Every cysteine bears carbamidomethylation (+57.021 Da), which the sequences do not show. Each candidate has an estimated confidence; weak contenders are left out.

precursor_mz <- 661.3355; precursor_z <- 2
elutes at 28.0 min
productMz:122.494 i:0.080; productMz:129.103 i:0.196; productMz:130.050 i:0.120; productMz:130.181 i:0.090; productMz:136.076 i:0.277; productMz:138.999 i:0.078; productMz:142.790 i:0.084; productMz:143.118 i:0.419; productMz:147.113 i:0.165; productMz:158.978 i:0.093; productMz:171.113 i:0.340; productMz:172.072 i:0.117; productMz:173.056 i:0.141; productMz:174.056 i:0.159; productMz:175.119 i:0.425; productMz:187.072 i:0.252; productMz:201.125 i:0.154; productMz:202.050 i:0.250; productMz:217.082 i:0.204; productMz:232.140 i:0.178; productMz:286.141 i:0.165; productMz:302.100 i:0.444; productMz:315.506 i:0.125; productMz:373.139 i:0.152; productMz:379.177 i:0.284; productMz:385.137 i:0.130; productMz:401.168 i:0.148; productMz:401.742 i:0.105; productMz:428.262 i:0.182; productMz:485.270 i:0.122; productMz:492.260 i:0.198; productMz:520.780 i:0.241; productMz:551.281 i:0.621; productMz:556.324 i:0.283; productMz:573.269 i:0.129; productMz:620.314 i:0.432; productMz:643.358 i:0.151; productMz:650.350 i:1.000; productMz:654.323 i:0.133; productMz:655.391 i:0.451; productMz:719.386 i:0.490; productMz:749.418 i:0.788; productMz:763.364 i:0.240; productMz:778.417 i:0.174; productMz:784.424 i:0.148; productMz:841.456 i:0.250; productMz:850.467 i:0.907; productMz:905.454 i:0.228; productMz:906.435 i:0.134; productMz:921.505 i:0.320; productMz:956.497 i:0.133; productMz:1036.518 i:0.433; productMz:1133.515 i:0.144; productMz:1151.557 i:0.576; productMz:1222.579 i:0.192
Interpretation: VADN[Deamidated]ATVVSTSTR (firm, 99%)
PTMs: deamidation on N4
Theoretical neutral mass: 1320.6521 Da
Error: +3.3 ppm
Matched intensity: 46%
Bonds covered: 8 of 12
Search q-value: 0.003
Assignments: 175.119 [y1 +R], 551.281 [y5], 650.350 [y6 +V], 749.418 [y7 +V], 850.467 [y8 +T], 921.505 [y9 +A], 1151.557 [y11 +DN[Deamidated]], 171.113 [b2 +VA], 286.141 [b3 +D], 401.168 [b4 +N[Deamidated]], 143.118 [a2], 187.072 [AD internal], 201.125 [TV internal], 302.100 [ADN[Deamidated] internal], 373.139 [ADN[Deamidated]A internal]

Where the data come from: enzyme=trypsin. What were the spectra measured on? Orbitrap Fusion Lumos.